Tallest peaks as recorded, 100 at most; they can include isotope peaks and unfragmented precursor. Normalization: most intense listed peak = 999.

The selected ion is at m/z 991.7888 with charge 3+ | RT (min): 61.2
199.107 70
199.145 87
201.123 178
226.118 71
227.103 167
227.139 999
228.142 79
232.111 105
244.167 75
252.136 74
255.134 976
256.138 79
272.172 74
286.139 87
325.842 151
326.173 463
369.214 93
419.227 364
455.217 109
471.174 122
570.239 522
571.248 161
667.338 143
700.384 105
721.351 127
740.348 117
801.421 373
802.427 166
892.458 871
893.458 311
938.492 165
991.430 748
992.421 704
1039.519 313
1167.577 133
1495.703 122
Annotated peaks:
mz,ion
227.139,a2
255.134,b2
892.458,y9
570.239,b5
326.173,b3
419.227,y5
1039.519,y10
893.458,y9 isotope
571.248,b5 isotope
667.338,y7
740.348,b7
455.217,b4
286.139,internal DLG
228.142,a2 isotope
256.138,b2 isotope
226.118,internal PQ
Best candidate: [Delta:H(2)C(2)]-VEAEDLGVYYC[Carbamidomethyl]WQGTHFPQTFGGGTK (about even)

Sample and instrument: Proteolytic enzyme: trypsin. The peptide ions were fragmented by HCD; the mass spectrometer was Q Exactive.